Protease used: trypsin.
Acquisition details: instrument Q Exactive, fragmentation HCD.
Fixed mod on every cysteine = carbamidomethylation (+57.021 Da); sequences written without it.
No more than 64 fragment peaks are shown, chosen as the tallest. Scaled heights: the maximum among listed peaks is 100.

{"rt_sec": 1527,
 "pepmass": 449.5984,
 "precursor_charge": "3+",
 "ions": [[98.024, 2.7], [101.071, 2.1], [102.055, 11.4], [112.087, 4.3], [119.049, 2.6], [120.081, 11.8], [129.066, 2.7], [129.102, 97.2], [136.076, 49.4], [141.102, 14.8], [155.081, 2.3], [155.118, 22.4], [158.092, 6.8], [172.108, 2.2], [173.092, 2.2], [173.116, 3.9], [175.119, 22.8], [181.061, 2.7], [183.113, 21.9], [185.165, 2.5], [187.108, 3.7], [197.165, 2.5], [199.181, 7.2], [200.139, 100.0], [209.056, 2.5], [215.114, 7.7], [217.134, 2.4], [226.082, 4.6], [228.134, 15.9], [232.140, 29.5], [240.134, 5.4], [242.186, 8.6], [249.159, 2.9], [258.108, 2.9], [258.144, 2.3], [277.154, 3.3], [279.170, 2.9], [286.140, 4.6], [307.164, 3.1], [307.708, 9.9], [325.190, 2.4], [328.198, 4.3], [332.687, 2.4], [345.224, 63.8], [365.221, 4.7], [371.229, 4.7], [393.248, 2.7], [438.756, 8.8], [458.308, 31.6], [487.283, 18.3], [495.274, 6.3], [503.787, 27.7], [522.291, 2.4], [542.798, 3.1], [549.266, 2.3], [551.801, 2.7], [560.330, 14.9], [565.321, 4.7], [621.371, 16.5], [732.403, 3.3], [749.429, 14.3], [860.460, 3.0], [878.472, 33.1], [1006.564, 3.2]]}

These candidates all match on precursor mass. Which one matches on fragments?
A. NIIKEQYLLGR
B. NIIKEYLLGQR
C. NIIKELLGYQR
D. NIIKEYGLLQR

A, namely NIIKEQYLLGR. Matches among the b and y ions: 12 for A, 7 for B, 7 for C and 7 for D.

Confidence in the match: confident
What each peak is: 175.119 = y1, 232.140 = y2, 345.224 = y3, 173.116 = y3++, 458.308 = y4, 621.371 = y5, 749.429 = y6, 878.472 = y7, 1006.564 = y8, 503.787 = y8++, 560.330 = y9++, 228.134 = b2, 158.092 = y1-NH3, 215.114 = y2-NH3, 328.198 = y3-NH3, 732.403 = y6-NH3, 860.460 = y7-H2O, 495.274 = y8-NH3++, 200.139 = a2, 240.134 = internal-KE-H2O, 242.186 = internal-IK, 249.159 = internal-YL-CO, 258.108 = internal-EQ, 258.144 = internal-KE, 277.154 = internal-YL, 371.229 = internal-IKE, 549.266 = internal-KEQY, 101.071 = imm. Q, 102.055 = imm. E, 112.087 = imm. R-NH3, 136.076 = imm. Y